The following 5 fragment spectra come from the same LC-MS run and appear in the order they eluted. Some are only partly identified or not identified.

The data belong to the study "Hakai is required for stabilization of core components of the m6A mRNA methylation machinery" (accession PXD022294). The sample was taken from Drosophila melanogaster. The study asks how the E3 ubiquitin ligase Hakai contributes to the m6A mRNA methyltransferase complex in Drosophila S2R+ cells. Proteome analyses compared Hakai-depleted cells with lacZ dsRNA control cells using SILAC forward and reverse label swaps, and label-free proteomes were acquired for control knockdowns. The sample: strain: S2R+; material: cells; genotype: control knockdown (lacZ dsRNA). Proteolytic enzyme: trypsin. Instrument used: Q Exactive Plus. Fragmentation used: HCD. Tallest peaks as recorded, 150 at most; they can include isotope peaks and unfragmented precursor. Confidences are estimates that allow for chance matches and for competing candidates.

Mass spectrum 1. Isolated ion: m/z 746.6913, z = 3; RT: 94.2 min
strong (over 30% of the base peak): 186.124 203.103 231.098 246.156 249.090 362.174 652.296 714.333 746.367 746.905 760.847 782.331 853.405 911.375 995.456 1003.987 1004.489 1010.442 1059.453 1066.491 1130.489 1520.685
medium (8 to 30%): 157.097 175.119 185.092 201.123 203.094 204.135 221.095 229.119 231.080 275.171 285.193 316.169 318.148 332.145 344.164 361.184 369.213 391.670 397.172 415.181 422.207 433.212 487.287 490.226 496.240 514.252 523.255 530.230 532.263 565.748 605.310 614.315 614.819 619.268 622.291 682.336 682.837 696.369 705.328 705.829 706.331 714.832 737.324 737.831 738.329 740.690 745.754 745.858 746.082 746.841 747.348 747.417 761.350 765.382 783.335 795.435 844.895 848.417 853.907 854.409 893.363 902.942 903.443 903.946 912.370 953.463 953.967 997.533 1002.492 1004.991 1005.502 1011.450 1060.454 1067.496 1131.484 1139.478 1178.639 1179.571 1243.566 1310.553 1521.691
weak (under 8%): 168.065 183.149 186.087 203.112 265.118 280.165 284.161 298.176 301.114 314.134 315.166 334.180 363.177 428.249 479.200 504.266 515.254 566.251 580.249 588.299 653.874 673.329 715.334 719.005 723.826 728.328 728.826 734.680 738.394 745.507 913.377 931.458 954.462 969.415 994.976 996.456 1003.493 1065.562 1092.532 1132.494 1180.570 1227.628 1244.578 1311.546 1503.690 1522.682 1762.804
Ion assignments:
| m/z | ion |
|---|---|
| 157.10 | int(VG) |
| 175.12 | y(1) |
| 186.12 | int(GK) |
| 201.12 | int(TV) |
| 203.10 | a(2) |
| 229.12 | int(EV) |
| 231.10 | b(2) |
| 246.16 | y(2) |
| 285.19 | int(VGK) |
| 301.11 | int(GNE) |
| 314.13 | b(3)-H2O |
| 332.15 | b(3) |
| 361.18 | y(3) |
| 391.67 | y(6)^2+ |
| 415.18 | b(4)-H2O |
| 490.23 | y(4) |
| 504.27 | a(5) |
| 514.25 | b(5)-H2O |
| 515.25 | b(5)-H2O iso1 |
| 532.26 | b(5) |
| 605.31 | b(12)-H2O^2+ |
| 614.32 | b(12)^2+ |
| 614.82 | b(12)^2+ iso1 |
| 619.27 | y(5) |
| 760.85 | y(13)^2+ |
| 761.35 | y(13)^2+ iso1 |
| 782.33 | y(6) |
| 783.34 | y(6) iso1 |
| 844.90 | y(15)-NH3^2+ |
| 853.41 | y(15)^2+ |
| 853.91 | y(15)^2+ iso1 |
| 854.41 | y(15)^2+ iso2 |
| 893.36 | y(7)-H2O |
| 902.94 | y(16)^2+ |
| 903.44 | y(16)^2+ iso1 |
| 903.95 | y(16)^2+ iso2 |
| 911.38 | y(7) |
| 953.46 | y(17)^2+ |
| 953.97 | y(17)^2+ iso1 |
| 954.46 | y(17)^2+ iso2 |
| 994.98 | y(18)-H2O^2+ |
| 1003.99 | y(18)^2+ |
| 1004.49 | y(18)^2+ iso1 |
| 1004.99 | y(18)^2+ iso2 |
| 1010.44 | y(8) |
| 1011.45 | y(8) iso1 |
| 1139.48 | y(9) |
| 1227.63 | b(12) |
| 1310.55 | y(11) |
| 1311.55 | y(11) iso1 |
| 1520.69 | y(13) |
| 1521.69 | y(13) iso1 |
| 1522.68 | y(13) iso2 |
Top hit: TETTVGKPIGNEVEYEEDAR as its M+1 isotope - confident
Molecular formula: C94H149N25O38
Monoisotopic mass: 2236.0495 Da
Bonds covered: 15 of 19
Observed mass: 2237.052 Da (M+1 peak)
Order not shown by the fragments: T1-E2, G6-K7, P8-I9, G10-N11

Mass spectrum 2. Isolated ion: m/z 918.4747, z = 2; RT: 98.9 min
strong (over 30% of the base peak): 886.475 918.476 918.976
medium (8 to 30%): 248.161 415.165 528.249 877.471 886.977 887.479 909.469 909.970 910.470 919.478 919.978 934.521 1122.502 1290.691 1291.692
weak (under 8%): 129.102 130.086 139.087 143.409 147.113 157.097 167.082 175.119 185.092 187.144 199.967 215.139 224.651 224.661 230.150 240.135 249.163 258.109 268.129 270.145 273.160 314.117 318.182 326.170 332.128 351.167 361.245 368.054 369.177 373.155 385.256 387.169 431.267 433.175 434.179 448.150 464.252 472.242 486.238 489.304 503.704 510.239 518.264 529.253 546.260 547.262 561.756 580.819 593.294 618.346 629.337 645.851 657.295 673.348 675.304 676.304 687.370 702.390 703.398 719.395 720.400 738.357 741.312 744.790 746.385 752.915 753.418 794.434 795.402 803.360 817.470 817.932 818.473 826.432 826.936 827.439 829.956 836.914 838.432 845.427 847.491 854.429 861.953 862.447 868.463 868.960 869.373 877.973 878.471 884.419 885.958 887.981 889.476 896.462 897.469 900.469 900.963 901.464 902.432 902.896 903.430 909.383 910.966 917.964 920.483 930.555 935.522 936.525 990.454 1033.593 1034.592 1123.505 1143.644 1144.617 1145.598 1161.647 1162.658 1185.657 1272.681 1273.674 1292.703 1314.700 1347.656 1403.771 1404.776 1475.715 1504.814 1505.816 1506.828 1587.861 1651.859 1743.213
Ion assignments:
| m/z | ion |
|---|---|
| 129.10 | y(1)-H2O |
| 130.09 | y(1)-NH3 |
| 147.11 | y(1) |
| 157.10 | a(2) |
| 167.08 | b(2)-H2O |
| 185.09 | b(2) |
| 187.14 | int(TI-CO) |
| 215.14 | int(TI) |
| 230.15 | y(2)-H2O |
| 248.16 | y(2) |
| 249.16 | y(2) iso1 |
| 258.11 | int(EQ) |
| 268.13 | b(3)-CH4SO |
| 314.12 | b(3)-H2O |
| 332.13 | b(3) |
| 361.25 | y(3) |
| 369.18 | b(4)-CH4SO |
| 415.17 | b(4)-H2O |
| 433.18 | b(4) |
| 434.18 | b(4) iso1 |
| 472.24 | int(TIEQ) |
| 489.30 | y(4) |
| 518.26 | a(5) |
| 528.25 | b(5)-H2O |
| 529.25 | b(5)-H2O iso1 |
| 546.26 | b(5) |
| 547.26 | b(5) iso1 |
| 618.35 | y(5) |
| 645.85 | y(11)^2+ |
| 657.30 | b(6)-H2O |
| 675.30 | b(6) |
| 676.30 | b(6) iso1 |
| 702.39 | y(12)^2+ |
| 719.40 | y(6) |
| 720.40 | y(6) iso1 |
| 738.36 | b(13)^2+ |
| 752.92 | y(13)^2+ |
| 753.42 | y(13)^2+ iso1 |
| 794.43 | y(14)-CH4SO^2+ |
| 803.36 | b(7) |
| 826.43 | y(14)^2+ |
| 826.94 | y(14)^2+ iso1 |
| 827.44 | y(14)^2+ iso2 |
| 829.96 | y(15)-CH4SO^2+ |
| 836.91 | b(15)-NH3^2+ |
| 838.43 | b(8)-CH4SO |
| 845.43 | b(15)^2+ |
| 847.49 | y(7) |
| 861.95 | y(15)^2+ |
| 862.45 | y(15)^2+ iso1 |
| 884.42 | b(8)-H2O |
| 886.48 | precursor-CH4SO^2+ |
| 886.98 | precursor-CH4SO^2+ iso1 |
| 887.48 | precursor-CH4SO^2+ iso2 |
| 887.98 | precursor-CH4SO^2+ iso3 |
| 902.43 | b(8) |
| 903.43 | b(8) iso1 |
| 909.47 | precursor-H2O^2+ |
| 909.97 | precursor-H2O^2+ iso1 |
| 910.47 | precursor-H2O^2+ iso2 |
| 910.97 | precursor-H2O^2+ iso3 |
| 918.48 | precursor^2+ |
| 918.98 | precursor^2+ iso1 |
| 919.48 | precursor^2+ iso2 |
| 919.98 | precursor^2+ iso3 |
| 934.52 | y(8) |
| 935.52 | y(8) iso1 |
| 936.53 | y(8) iso2 |
| 1033.59 | y(9) |
| 1034.59 | y(9) iso1 |
| 1143.64 | y(10)-H2O |
| 1144.62 | y(10)-NH3 |
| 1161.65 | y(10) |
| 1162.66 | y(10) iso1 |
| 1272.68 | y(11)-H2O |
| 1273.67 | y(11)-H2O iso1 |
| 1290.69 | y(11) |
| 1291.69 | y(11) iso1 |
| 1292.70 | y(11) iso2 |
| 1347.66 | b(12) |
| 1403.77 | y(12) |
| 1404.78 | y(12) iso1 |
| 1475.72 | b(13) |
| 1504.81 | y(13) |
| 1505.82 | y(13) iso1 |
| 1506.83 | y(13) iso2 |
| 1587.86 | y(14)-CH4SO |
| 1651.86 | y(14) |
Top hit: [+42.0106]-AAM[+15.9949]TIEQVSKTEQLTK - probable
Molecular formula: C77H134N20O29S
Monoisotopic mass: 1834.9346 Da
Precursor mass error: +0.1 ppm
Bonds covered: 15 of 15
Observed mass: 1834.935 Da
Order not shown by the fragments: none

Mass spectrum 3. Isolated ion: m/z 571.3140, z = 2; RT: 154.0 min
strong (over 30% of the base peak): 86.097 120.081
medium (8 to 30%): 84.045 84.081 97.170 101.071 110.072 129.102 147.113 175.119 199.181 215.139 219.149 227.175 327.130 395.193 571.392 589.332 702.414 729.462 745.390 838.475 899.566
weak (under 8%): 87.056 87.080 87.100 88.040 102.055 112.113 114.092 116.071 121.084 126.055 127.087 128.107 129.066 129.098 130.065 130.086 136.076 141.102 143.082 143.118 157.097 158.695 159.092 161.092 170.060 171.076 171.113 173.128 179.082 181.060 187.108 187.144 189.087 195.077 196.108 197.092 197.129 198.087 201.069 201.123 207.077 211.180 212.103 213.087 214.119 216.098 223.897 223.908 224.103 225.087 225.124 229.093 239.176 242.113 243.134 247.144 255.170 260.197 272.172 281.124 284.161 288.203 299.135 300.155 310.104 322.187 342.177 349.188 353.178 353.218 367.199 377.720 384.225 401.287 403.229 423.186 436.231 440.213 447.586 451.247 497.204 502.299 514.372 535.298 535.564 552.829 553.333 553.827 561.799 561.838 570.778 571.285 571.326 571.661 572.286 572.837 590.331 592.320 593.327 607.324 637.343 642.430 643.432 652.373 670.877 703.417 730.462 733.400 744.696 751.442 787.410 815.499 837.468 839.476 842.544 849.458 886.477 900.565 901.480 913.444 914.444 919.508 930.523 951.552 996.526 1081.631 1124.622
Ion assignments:
| m/z | ion |
|---|---|
| 84.05 | imm(Q-NH3) |
| 86.10 | imm(L/I) |
| 87.10 | imm(L/I) iso1 |
| 88.04 | imm(D) |
| 101.07 | imm(Q) |
| 127.09 | a(1) |
| 175.12 | y(1) |
| 195.08 | b(2)-NH3 |
| 212.10 | b(2) |
| 299.14 | a(3) |
| 310.10 | b(3)-NH3 |
| 327.13 | b(3) |
| 403.23 | y(3) |
| 423.19 | b(4)-NH3 |
| 440.21 | b(4) |
| 502.30 | y(4) |
| 589.33 | y(5) |
| 590.33 | y(5) iso1 |
| 702.41 | y(6) |
| 703.42 | y(6) iso1 |
| 815.50 | y(7) |
| 930.52 | y(8) |
Top hit: [+26.0157]-QGDIISVLDR - likely
Observed mass: 1140.613 Da

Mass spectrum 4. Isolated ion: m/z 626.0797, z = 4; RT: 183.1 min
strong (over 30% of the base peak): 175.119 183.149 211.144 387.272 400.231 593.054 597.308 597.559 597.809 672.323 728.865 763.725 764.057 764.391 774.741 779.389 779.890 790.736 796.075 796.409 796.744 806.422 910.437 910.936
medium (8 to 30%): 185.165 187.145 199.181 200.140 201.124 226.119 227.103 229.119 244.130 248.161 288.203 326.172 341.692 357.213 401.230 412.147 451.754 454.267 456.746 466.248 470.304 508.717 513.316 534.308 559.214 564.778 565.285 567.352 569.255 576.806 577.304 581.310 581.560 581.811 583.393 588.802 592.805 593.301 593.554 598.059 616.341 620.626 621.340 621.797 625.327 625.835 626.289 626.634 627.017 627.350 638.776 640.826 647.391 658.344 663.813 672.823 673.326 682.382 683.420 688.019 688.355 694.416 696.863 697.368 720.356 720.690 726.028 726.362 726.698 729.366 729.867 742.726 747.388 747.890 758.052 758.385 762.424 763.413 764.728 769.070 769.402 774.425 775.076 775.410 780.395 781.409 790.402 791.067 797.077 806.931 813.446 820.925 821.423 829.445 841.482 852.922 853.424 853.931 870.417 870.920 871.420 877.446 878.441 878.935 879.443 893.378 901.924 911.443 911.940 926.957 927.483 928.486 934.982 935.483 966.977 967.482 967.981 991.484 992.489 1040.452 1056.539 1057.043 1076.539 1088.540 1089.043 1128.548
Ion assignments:
| m/z | ion |
|---|---|
| 175.12 | y(1) |
| 183.15 | a(2) |
| 211.14 | b(2) |
| 288.20 | y(2) |
| 326.17 | int(PLD) |
| 357.21 | int(LDK) |
| 387.27 | y(3) |
| 454.27 | int(PLDK) |
| 534.31 | y(4) |
| 564.78 | y(9)^2+ |
| 567.35 | b(5) |
| 583.39 | y(5)-CH4SO |
| 597.31 | y(20)^4+ |
| 597.56 | y(20)^4+ iso1 |
| 597.81 | y(20)^4+ iso2 |
| 598.06 | y(20)^4+ iso3 |
| 621.80 | y(10)^2+ |
| 647.39 | y(5) |
| 663.81 | y(11)-NH3^2+ |
| 672.32 | y(11)^2+ |
| 672.82 | y(11)^2+ iso1 |
| 673.33 | y(11)^2+ iso2 |
| 682.38 | int(PLDKID) |
| 696.86 | y(12)-CH4SO^2+ |
| 697.37 | y(12)-CH4SO^2+ iso1 |
| 720.36 | y(12)-NH3^2+ |
| 726.03 | y(18)^3+ |
| 726.36 | y(18)^3+ iso1 |
| 726.70 | y(18)^3+ iso2 |
| 728.87 | y(12)^2+ |
| 729.37 | y(12)^2+ iso1 |
| 729.87 | y(12)^2+ iso2 |
| 747.39 | y(13)-CH4SO^2+ |
| 747.89 | y(13)-CH4SO^2+ iso1 |
| 762.42 | y(6) |
| 763.73 | y(19)^3+ |
| 764.06 | y(19)^3+ iso1 |
| 764.39 | y(19)^3+ iso2 |
| 764.73 | y(19)^3+ iso3 |
| 779.39 | y(13)^2+ |
| 779.89 | y(13)^2+ iso1 |
| 780.40 | y(13)^2+ iso2 |
| 796.08 | y(20)^3+ |
| 796.41 | y(20)^3+ iso1 |
| 796.74 | y(20)^3+ iso2 |
| 797.08 | y(20)^3+ iso3 |
| 813.45 | y(7)-CH4SO |
| 820.93 | y(14)-CH4SO^2+ |
| 821.42 | y(14)-CH4SO^2+ iso1 |
| 852.92 | y(14)^2+ |
| 853.42 | y(14)^2+ iso1 |
| 853.93 | y(14)^2+ iso2 |
| 877.45 | y(7) |
| 878.44 | y(15)-CH4SO^2+ |
| 878.94 | y(15)-CH4SO^2+ iso1 |
| 879.44 | y(15)-CH4SO^2+ iso2 |
| 901.92 | y(15)-NH3^2+ |
| 910.44 | y(15)^2+ |
| 910.94 | y(15)^2+ iso1 |
| 911.44 | y(15)^2+ iso2 |
| 911.94 | y(15)^2+ iso3 |
| 926.96 | b(16)^2+ |
| 934.98 | y(16)-CH4SO^2+ |
| 935.48 | y(16)-CH4SO^2+ iso1 |
| 966.98 | y(16)^2+ |
| 967.48 | y(16)^2+ iso1 |
| 967.98 | y(16)^2+ iso2 |
| 991.48 | y(8) |
| 992.49 | y(8) iso1 |
| 1056.54 | y(18)-CH4SO^2+ |
| 1057.04 | y(18)-CH4SO^2+ iso1 |
| 1088.54 | y(18)^2+ |
| 1089.04 | y(18)^2+ iso1 |
| 1128.55 | y(9) |
Top hit: LPLDKIDFTLTNHNDDLM[+15.9949]VIR as its M+2 isotope - confident
Molecular formula: C110H179N29O35S
Monoisotopic mass: 2498.2839 Da
Bonds covered: 19 of 20
Observed mass: 2500.290 Da (M+2 peak)
Order not shown by the fragments: D4-K5

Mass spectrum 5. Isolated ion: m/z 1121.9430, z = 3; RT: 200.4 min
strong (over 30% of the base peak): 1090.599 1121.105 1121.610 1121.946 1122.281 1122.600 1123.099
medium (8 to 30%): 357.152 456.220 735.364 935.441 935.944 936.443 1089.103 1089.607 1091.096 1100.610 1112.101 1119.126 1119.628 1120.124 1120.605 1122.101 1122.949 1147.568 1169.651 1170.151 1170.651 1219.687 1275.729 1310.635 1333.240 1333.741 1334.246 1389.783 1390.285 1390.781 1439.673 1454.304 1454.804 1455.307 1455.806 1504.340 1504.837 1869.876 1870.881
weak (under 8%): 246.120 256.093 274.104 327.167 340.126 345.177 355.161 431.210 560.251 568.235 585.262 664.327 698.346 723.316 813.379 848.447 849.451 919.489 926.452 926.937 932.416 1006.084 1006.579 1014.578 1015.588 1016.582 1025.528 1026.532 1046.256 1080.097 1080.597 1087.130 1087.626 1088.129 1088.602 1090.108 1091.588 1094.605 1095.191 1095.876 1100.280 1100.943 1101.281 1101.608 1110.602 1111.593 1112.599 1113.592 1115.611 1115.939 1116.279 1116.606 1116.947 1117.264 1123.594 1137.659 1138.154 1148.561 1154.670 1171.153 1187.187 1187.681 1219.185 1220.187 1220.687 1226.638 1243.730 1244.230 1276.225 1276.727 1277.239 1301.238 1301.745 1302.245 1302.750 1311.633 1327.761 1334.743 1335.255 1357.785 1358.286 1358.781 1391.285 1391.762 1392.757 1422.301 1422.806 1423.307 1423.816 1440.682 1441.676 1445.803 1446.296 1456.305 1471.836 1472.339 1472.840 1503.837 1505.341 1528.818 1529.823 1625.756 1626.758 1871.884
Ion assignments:
| m/z | ion |
|---|---|
| 340.13 | b(3)-NH3 |
| 357.15 | b(3) |
| 456.22 | b(4) |
| 568.24 | b(5)-NH3 |
| 585.26 | b(5) |
| 698.35 | b(6) |
| 813.38 | b(7) |
| 926.45 | b(8) |
| 1006.08 | y(18)^2+ |
| 1006.58 | y(18)^2+ iso1 |
| 1025.53 | b(9) |
| 1026.53 | b(9) iso1 |
| 1087.13 | y(20)-CH4SO^2+ |
| 1087.63 | y(20)-CH4SO^2+ iso1 |
| 1088.13 | y(20)-CH4SO^2+ iso2 |
| 1100.28 | precursor-CH4SO^3+ |
| 1100.61 | precursor-CH4SO^3+ iso1 |
| 1100.94 | precursor-CH4SO^3+ iso2 |
| 1101.28 | precursor-CH4SO^3+ iso3 |
| 1115.61 | precursor-H2O^3+ |
| 1115.94 | precursor-NH3^3+ |
| 1116.28 | precursor-NH3^3+ iso1 |
| 1116.61 | precursor-NH3^3+ iso2 |
| 1116.95 | precursor-NH3^3+ iso3 |
| 1119.13 | y(20)^2+ |
| 1119.63 | y(20)^2+ iso1 |
| 1120.12 | y(20)^2+ iso2 |
| 1121.61 | precursor^3+ |
| 1121.95 | precursor^3+ iso1 |
| 1122.28 | precursor^3+ iso2 |
| 1137.66 | y(21)-CH4SO^2+ |
| 1138.15 | y(21)-CH4SO^2+ iso1 |
| 1169.65 | y(21)^2+ |
| 1170.15 | y(21)^2+ iso1 |
| 1170.65 | y(21)^2+ iso2 |
| 1171.15 | y(21)^2+ iso3 |
| 1187.19 | y(22)-CH4SO^2+ |
| 1187.68 | y(22)-CH4SO^2+ iso1 |
| 1219.19 | y(22)^2+ |
| 1219.69 | y(22)^2+ iso1 |
| 1220.19 | y(22)^2+ iso2 |
| 1220.69 | y(22)^2+ iso3 |
| 1243.73 | y(23)-CH4SO^2+ |
| 1244.23 | y(23)-CH4SO^2+ iso1 |
| 1275.73 | y(23)^2+ |
| 1276.23 | y(23)^2+ iso1 |
| 1276.73 | y(23)^2+ iso2 |
| 1277.24 | y(23)^2+ iso3 |
| 1301.24 | y(24)-CH4SO^2+ |
| 1301.75 | y(24)-CH4SO^2+ iso1 |
| 1302.25 | y(24)-CH4SO^2+ iso2 |
| 1302.75 | y(24)-CH4SO^2+ iso3 |
| 1333.24 | y(24)^2+ |
| 1333.74 | y(24)^2+ iso1 |
| 1334.25 | y(24)^2+ iso2 |
| 1334.74 | y(24)^2+ iso3 |
| 1357.79 | y(25)-CH4SO^2+ |
| 1358.29 | y(25)-CH4SO^2+ iso1 |
| 1358.78 | y(25)-CH4SO^2+ iso2 |
| 1389.78 | y(25)^2+ |
| 1390.29 | y(25)^2+ iso1 |
| 1390.78 | y(25)^2+ iso2 |
| 1391.29 | y(25)^2+ iso3 |
| 1422.30 | y(26)-CH4SO^2+ |
| 1422.81 | y(26)-CH4SO^2+ iso1 |
| 1423.31 | y(26)-CH4SO^2+ iso2 |
| 1423.82 | y(26)-CH4SO^2+ iso3 |
| 1445.80 | y(26)-NH3^2+ |
| 1446.30 | y(26)-NH3^2+ iso1 |
| 1454.30 | y(26)^2+ |
| 1454.80 | y(26)^2+ iso1 |
| 1455.31 | y(26)^2+ iso2 |
| 1455.81 | y(26)^2+ iso3 |
| 1471.84 | y(27)-CH4SO^2+ |
| 1472.34 | y(27)-CH4SO^2+ iso1 |
| 1472.84 | y(27)-CH4SO^2+ iso2 |
| 1503.84 | y(27)^2+ |
| 1504.34 | y(27)^2+ iso1 |
| 1504.84 | y(27)^2+ iso2 |
| 1505.34 | y(27)^2+ iso3 |
Top hit: NNQVEIDLVTPEGLRPLKEININGTIAVM[+15.9949]R as its M+1 isotope - probable
Molecular formula: C145H248N42O47S
Monoisotopic mass: 3361.8028 Da
Bonds covered: 9 of 29
Observed mass: 3362.807 Da (M+1 peak)
Order not shown by the fragments: N1-Q3, P11-E12, G13-R30